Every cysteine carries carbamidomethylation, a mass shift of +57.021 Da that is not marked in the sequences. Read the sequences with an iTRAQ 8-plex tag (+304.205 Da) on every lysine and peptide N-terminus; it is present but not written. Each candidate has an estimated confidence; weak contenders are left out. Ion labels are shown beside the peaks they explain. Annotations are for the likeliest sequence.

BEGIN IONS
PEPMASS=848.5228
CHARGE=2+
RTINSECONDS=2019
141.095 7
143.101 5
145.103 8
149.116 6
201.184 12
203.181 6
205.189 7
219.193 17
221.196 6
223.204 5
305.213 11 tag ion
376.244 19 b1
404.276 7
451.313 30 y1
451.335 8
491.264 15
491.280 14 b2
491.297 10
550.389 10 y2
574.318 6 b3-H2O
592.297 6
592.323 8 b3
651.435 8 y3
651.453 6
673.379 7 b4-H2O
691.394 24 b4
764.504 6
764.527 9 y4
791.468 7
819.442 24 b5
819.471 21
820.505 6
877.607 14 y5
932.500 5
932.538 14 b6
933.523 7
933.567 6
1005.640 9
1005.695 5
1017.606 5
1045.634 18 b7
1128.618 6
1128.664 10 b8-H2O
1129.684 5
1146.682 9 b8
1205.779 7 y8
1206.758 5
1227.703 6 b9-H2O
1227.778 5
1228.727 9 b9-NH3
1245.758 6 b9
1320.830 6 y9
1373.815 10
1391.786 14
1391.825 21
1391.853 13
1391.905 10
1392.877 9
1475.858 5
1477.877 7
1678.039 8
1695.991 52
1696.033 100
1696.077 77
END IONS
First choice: ADTVQLLTVK [confident, 99%]
Mods: only the fixed ones
Elemental formula: C62[13C]14H134N18[15N]2O22
Mass error: -4.8 ppm
Matched intensity: 33%
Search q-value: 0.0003
Species: Felis catus
Measured neutral mass: 1695.031 Da
Residues whose order the peaks leave open: none

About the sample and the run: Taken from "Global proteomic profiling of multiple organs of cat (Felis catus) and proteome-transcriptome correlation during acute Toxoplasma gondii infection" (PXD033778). Source species: Felis catus. Conditions of this sample: time: 7 days post-infection. The peptides result from digestion with trypsin. The spectra were recorded on TripleTOF 5600.